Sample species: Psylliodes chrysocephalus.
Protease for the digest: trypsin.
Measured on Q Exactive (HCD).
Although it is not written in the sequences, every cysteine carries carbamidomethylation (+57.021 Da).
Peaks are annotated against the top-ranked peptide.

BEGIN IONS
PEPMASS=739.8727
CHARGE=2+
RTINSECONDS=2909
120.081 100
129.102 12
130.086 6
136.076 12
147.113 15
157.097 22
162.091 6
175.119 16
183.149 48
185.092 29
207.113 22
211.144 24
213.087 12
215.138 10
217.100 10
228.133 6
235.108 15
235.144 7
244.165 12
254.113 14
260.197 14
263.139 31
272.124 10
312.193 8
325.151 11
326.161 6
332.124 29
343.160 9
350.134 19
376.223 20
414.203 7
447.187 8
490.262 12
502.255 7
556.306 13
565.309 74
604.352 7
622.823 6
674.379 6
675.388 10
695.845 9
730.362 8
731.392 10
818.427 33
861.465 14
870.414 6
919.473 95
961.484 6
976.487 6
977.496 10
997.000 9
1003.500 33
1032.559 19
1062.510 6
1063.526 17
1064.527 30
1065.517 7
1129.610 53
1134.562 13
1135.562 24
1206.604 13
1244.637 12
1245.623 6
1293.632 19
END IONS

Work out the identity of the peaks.
120.081 -> imm(F); 919.473 -> y8; 565.309 -> y10^2; 1129.610 -> y10; 183.149 -> internal-PI-CO; 818.427 -> y7; 332.124 -> b3-H2O; 211.144 -> internal-PI; 207.113 -> a2; 350.134 -> b3; 1032.559 -> y9; 147.113 -> y1; 235.108 -> b2; 260.197 -> y2; 556.306 -> y10-H2O^2; 213.087 -> internal-DP; 129.102 -> y1-H2O; 1244.637 -> y11; 217.100 -> b2-H2O; 731.392 -> y6; 215.138 -> internal-IT; 312.193 -> internal-PIT; 447.187 -> b4; 622.823 -> y11^2; 130.086 -> y1-NH3

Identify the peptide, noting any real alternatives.
FSDPITSNDEILK
Confidence in the match: 99%
Probable co-eluting peptide: SPSAASDWAISLDR, 2+, precursor 738.36. Ions: 175.119 -> y1; 185.092 -> b2; 272.124 -> b3; 343.160 -> b4; 490.262 -> y4; 674.379 -> y6